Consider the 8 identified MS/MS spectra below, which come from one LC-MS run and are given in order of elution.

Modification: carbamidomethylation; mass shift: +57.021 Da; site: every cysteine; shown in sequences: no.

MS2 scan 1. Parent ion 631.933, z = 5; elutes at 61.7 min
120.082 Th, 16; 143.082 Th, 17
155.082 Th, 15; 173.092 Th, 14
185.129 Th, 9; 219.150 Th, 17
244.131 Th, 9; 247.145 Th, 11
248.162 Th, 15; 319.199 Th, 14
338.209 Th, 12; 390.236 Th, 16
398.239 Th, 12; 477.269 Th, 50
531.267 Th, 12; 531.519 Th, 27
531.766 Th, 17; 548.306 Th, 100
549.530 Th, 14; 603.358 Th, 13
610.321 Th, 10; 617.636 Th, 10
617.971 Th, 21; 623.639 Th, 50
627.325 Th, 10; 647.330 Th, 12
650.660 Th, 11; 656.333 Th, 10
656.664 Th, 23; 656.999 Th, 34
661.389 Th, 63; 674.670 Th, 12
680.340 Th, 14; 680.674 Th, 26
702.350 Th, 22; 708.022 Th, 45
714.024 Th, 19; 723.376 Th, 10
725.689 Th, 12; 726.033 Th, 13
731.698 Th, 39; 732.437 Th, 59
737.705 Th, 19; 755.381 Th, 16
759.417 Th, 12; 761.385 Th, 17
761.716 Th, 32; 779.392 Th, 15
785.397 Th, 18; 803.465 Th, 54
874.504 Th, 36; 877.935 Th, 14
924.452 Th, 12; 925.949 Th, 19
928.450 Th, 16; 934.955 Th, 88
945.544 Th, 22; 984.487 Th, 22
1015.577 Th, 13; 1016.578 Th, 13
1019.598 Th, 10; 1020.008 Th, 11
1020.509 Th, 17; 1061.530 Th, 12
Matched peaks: y6 548.306, b17++ 934.955, y7 661.389, y9 803.465, y5 477.269, b17+++ 623.639, y10 874.504, b18+++ M+1 656.999, b22+++ M+1 761.716, b19+++ M+1 680.674, b18+++ 656.664, b18++ 984.487, y11 945.544, b20+++ 714.024, b17-H2O++ 925.949, b21+++ 737.705, b22+++ 761.385, int AA 143.082, b19++ M+1 1020.509, y4 390.236, y2 248.162, int AT-H2O 155.082, int AT 173.092, y3 319.199, b16++ 877.935, b19+++ 680.340, y12 1016.578, b20-H2O++ 1061.530, b19++ 1020.008, int AL 185.129, int ATA 244.131
Candidate: ESDTGKKKVEHEISEGNVATAAAAALASAATK
Assignment confidence: 90%
Alternative assignments: none
Calculated monoisotopic mass: 3154.6106 Da; Bond coverage: 14 of 31

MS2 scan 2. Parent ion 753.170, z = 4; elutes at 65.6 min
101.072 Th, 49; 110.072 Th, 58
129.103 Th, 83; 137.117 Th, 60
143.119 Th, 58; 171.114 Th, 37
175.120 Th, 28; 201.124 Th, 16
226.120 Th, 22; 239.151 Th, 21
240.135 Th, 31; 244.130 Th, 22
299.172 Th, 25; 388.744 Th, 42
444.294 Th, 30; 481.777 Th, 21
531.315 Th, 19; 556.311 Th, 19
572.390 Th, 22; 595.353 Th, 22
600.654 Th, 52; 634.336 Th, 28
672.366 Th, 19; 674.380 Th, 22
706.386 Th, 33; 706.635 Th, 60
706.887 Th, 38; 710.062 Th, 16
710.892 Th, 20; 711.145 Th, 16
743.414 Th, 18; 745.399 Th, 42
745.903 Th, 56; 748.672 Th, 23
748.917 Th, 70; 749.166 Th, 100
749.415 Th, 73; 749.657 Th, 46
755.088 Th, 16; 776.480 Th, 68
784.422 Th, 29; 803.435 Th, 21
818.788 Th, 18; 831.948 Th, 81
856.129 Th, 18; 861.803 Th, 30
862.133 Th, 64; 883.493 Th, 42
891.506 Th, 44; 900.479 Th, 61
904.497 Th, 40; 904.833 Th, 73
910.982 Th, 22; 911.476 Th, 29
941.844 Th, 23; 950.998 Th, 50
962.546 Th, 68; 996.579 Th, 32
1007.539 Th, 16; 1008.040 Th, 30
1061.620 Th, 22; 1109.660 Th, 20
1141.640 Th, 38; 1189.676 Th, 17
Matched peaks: parent-NH3++++ M+1 749.166, y16++ 831.948, parent-NH3++++ M+2 749.415, y25+++ M+1 904.833, parent-NH3++++ 748.917, y9 962.546, y7 776.480, y24+++ M+1 862.133, y17++ 900.479, Imm-H 110.072, a2 143.119, y17+++ 600.654, y18++ 950.998, Imm-Q 101.072, y8 891.506, b21+++ 745.399, b8 883.493, y7++ 388.744, y25+++ 904.497, b2 171.114, b9 996.579, y24+++ 861.803, y19++ M+1 1008.040, y4 444.294, b17++ M+1 911.476, b7 784.422, y18+++ 634.336, y1 175.120, b3 299.172, parent-H2O++++ 748.672, int DK 244.130, y5 572.390, b17++ 910.982, y10 1061.620, y11++ 595.353, y15++ 803.435, y9++ 481.777, b10 1109.660, y10++ 531.315, b5 556.311, b24+++ 856.129, y23+++ 818.788, y19++ 1007.539
Candidate: GLQKEEVVLLTHGDSVDKVADGFKVVAR
Assignment confidence: 99%
Alternative assignments: none
Calculated monoisotopic mass: 3008.6295 Da; Bond coverage: 19 of 27

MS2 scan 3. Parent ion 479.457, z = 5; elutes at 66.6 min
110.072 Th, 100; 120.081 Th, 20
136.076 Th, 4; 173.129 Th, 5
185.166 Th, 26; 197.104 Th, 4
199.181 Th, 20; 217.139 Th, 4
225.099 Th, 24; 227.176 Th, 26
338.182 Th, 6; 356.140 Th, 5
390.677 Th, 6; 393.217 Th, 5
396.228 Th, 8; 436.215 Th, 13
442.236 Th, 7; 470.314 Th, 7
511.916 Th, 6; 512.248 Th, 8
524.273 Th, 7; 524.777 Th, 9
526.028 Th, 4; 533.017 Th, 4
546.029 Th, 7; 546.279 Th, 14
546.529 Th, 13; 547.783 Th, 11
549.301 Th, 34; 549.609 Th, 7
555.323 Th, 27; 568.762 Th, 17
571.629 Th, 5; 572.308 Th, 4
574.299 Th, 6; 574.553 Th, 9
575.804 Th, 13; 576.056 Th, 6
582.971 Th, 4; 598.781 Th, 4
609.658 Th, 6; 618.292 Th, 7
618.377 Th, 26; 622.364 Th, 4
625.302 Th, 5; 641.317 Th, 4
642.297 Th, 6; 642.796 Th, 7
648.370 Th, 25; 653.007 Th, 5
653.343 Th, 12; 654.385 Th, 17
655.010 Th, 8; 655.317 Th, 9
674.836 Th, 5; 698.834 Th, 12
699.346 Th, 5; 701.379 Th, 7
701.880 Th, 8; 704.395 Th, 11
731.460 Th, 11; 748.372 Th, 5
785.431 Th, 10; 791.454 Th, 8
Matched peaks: Imm-H 110.072, y5 549.301, a2 185.166, y6 648.370, Imm-F 120.081, y4 436.215, b18+++ 653.343, y7 785.431, y13++ M+1 701.880, y13++ 701.379, b12++ 618.292, int ISH 338.182, y18+++ 653.007, int SHM 356.140, y7++ 393.217, y16+++ 571.629, b13++ 674.836, b14++ 748.372
Candidate: VISHMLSSHGGEIFLHVLSSSR
Assignment confidence: 90%
Alternative assignments: none
Calculated monoisotopic mass: 2392.2321 Da; Bond coverage: 10 of 21

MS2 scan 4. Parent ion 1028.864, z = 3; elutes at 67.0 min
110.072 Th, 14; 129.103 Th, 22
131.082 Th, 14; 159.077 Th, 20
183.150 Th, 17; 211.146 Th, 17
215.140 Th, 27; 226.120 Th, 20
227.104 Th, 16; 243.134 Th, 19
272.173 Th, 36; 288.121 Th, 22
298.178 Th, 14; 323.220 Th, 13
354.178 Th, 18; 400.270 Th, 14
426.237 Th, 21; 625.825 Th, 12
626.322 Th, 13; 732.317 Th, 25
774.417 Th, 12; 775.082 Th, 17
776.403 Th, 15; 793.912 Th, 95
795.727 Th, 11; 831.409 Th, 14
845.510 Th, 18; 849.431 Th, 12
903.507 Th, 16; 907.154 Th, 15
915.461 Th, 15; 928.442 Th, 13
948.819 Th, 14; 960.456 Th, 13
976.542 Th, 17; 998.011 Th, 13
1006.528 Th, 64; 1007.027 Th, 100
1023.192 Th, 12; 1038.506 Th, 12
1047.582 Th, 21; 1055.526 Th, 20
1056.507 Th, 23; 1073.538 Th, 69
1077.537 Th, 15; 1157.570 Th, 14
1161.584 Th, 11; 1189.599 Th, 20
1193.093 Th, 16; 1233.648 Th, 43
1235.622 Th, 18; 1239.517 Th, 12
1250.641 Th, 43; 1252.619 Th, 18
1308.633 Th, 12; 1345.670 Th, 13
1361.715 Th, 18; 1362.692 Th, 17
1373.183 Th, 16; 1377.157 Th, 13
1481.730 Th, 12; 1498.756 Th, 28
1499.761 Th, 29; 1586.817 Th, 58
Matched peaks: y18++ M+1 1007.027, y14++ 793.912, b9 1073.538, y18++ 1006.528, y14 1586.817, y11 1233.648, y2 272.173, b13 M+1 1499.761, b13 1498.756, a2 215.140, b9-NH3 1056.507, y9 1047.582, int PLSQ 426.237, int QP 226.120, b9-H2O 1055.526, b2 243.134, int QPQ 354.178, y12 1361.715, y7 845.510, y8 976.542, int IP-CO 183.150, int IP 211.146, int PLS 298.178, y3 400.270, b8 960.456, y18-NH3++ 998.011, b13-NH3 1481.730, parent-NH3+++ 1023.192, y15-NH3++ 849.431
Candidate: EIVKECSNIPLSQPQQGEAMLANFKPR
Assignment confidence: 90%
Alternative assignments: none
Calculated monoisotopic mass: 3083.5532 Da; Bond coverage: 11 of 26

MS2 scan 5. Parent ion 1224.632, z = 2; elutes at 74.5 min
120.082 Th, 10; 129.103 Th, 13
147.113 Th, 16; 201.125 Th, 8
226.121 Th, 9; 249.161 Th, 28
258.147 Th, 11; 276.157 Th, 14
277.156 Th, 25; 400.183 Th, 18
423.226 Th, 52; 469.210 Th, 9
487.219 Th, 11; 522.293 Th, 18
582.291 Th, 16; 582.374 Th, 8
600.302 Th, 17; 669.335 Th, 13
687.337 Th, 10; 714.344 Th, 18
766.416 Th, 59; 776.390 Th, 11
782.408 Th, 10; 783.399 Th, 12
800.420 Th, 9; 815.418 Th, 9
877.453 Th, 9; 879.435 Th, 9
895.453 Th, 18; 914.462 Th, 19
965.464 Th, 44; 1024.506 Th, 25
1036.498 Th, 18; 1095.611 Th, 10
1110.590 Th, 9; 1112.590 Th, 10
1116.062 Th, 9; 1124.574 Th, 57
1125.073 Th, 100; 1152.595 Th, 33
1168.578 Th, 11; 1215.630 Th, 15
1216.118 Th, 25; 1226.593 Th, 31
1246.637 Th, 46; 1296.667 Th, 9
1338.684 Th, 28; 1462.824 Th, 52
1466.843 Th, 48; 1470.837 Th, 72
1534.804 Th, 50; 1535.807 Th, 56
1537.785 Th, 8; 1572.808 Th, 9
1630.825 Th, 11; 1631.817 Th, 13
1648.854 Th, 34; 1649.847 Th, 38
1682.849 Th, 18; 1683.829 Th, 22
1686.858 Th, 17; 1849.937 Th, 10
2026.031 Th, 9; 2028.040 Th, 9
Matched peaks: y19++ M+1 1125.073, y6 766.416, y19++ 1124.574, b14-H2O 1535.807, y3 423.226, y12 1534.804, y13 M+1 1649.847, y13 1648.854, y9 1152.595, y10 1338.684, parent-NH3++ 1216.118, y8 1024.506, b9 914.462, y4 522.293, b15 1682.849, int PSTN 400.183, y7 895.453, b6 600.302, y1 147.113, b6-H2O 582.291, parent-H2O++ 1215.630, y2 276.157, y1-H2O 129.103, y13-NH3 1631.817, b8-NH3 783.399, y2-H2O 258.147, int PSTNS 487.219, y13-H2O 1630.825, Imm-F 120.082, b7 687.337, b8-H2O 782.408, b11 1110.590, y19-NH3++ 1116.062, y7-H2O 877.453, b8 800.420, b18 2026.031, b12 1296.667, b2 201.125
Candidate: LSPSTNSINPVWKEEPFVFEK
Assignment confidence: 99%
Alternative assignments: none
Calculated monoisotopic mass: 2447.2373 Da; Bond coverage: 14 of 20

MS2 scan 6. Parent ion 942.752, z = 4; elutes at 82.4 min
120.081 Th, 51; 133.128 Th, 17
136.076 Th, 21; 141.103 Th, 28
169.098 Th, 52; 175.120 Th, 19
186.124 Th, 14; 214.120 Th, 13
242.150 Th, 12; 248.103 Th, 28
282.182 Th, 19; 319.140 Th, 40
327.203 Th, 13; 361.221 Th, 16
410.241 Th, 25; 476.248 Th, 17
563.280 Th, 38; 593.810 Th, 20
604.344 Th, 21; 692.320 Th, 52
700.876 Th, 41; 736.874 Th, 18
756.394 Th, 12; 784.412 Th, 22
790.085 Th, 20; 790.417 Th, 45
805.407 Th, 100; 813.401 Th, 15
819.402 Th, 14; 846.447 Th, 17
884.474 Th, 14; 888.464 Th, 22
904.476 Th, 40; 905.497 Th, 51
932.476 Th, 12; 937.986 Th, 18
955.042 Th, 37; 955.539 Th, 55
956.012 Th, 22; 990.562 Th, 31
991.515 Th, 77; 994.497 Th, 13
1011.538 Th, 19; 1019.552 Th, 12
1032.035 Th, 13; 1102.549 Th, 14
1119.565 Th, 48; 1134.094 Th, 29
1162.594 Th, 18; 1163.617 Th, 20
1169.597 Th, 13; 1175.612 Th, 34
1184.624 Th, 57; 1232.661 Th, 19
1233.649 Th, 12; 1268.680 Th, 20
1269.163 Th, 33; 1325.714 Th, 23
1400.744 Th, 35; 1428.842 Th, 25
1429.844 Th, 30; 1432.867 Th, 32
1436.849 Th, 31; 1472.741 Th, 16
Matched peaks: y7 805.407, y9 991.515, b22++ 1184.624, b17++ M+1 955.539, y6 692.320, int PA 169.098, b16++ 905.497, y10 1119.565, b22+++ M+1 790.417, y13++ 700.876, y8 904.476, y5 563.280, b17++ 955.042, y13 1400.744, b22-H2O++ 1175.612, b18++ 990.562, b21++ 1134.094, int PA-CO 141.103, int PALQ 410.241, b22+++ 790.085, b24++ 1268.680, y11 1232.661, y1 175.120, int PAL 282.182, y4 476.248, y3 361.221, y10-NH3 1102.549, b21+++ 756.394, int LQ 242.150
Candidate: SLRVPAHISLLHVEQEVAGDDTPALQSVLESDSVR
Assignment confidence: 90%
Alternative assignments: none
Calculated monoisotopic mass: 3766.9490 Da; Bond coverage: 15 of 34

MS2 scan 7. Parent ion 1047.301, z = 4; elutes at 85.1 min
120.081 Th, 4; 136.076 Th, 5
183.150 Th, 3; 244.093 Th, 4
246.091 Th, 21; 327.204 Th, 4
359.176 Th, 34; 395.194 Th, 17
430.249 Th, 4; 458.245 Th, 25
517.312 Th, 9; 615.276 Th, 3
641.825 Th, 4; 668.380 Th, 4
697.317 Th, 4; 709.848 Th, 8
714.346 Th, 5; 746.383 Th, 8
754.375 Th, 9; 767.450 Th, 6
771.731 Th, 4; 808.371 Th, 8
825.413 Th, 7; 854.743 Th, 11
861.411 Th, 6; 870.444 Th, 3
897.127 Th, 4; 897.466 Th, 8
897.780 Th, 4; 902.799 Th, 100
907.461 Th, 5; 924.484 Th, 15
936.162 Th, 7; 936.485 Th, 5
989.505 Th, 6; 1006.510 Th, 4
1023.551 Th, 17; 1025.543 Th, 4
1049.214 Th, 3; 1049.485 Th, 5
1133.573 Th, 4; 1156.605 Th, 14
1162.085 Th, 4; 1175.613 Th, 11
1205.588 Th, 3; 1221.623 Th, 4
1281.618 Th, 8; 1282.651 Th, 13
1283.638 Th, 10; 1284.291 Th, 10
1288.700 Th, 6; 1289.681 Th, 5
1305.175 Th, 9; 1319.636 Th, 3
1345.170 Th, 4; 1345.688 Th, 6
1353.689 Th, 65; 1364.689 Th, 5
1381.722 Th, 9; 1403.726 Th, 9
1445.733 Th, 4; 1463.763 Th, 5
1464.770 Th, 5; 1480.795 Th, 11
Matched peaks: y26+++ 902.799, y26++ 1353.689, b3 359.176, b4 458.245, b2 246.091, int PPAE 395.194, y22++ 1156.605, b12 1282.651, b14 1480.795, y11 1175.613, b13 1381.722, y5 517.312, y25++ 1305.175, y7 746.383, b7 767.450, y9 989.505, y12 1288.700, y8 861.411, b13-NH3 1364.689, b14-NH3 M+1 1464.770, b14-NH3 1463.763, b6 668.380, a4 430.249, int NIV 327.204, y26-NH3++ 1345.170, y25+++ 870.444
Candidate: MNIVPIVNTNDAVVPPAEPNSDLQGVNVISVKDNDSLAAR
Assignment confidence: 90%
Alternative assignments: none
Calculated monoisotopic mass: 4185.1376 Da; Bond coverage: 16 of 39

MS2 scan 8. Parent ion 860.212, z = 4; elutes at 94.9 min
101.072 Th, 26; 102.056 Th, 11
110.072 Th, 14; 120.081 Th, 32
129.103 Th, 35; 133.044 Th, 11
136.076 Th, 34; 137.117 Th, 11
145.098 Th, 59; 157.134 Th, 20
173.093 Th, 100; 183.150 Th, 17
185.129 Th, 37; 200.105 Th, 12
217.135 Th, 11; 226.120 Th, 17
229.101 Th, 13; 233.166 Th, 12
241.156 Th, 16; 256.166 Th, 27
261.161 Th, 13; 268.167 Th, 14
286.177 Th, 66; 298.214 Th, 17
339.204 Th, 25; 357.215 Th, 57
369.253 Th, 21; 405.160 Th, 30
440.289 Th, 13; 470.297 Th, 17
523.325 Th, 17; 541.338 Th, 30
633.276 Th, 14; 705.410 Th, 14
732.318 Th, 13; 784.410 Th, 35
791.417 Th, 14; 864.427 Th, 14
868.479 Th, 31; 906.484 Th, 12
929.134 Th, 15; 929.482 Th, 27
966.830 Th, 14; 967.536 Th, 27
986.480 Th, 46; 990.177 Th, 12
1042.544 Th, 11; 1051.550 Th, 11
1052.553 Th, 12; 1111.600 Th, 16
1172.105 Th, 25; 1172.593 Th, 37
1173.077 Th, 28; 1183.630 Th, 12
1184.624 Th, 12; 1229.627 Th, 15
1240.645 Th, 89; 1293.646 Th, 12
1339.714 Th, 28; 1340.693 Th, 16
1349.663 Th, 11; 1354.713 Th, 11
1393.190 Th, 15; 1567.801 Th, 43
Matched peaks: b2 173.093, y11 1240.645, b3 286.177, a2 145.098, b4 357.215, y17++ 986.480, y14 1567.801, int AL 185.129, y1-H2O 129.103, y14++ 784.410, Imm-Y 136.076, Imm-F 120.081, y7 868.479, int PFC 405.160, b6 541.338, y12 1339.714, int ALA 256.166, y8 967.536, Imm-Q 101.072, b4-H2O 339.204, y21++ 1172.105, int ALAL 369.253, int AL-CO 157.134, int LAL 298.214, b6-H2O 523.325, b5 470.297, y15++ 864.427, y6 705.410, b3-H2O 268.167, int PM 229.101, int PFCPMV 732.318, int AQ 200.105, y10 M+1 1184.624, y10 1183.630, y27+++ 990.177, Imm-E 102.056, Imm-C(cam) 133.044, y29+++ 1051.550
Candidate: TALALAIAQELGSKVPFCPMVGSEVYSTEIKK
Assignment confidence: 90%
Alternative assignments: none
Calculated monoisotopic mass: 3436.7986 Da; Bond coverage: 15 of 31

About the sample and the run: The sample material stems from Homo sapiens. Enzymatic digestion was performed using trypsin. Note that fragmentation was by HCD.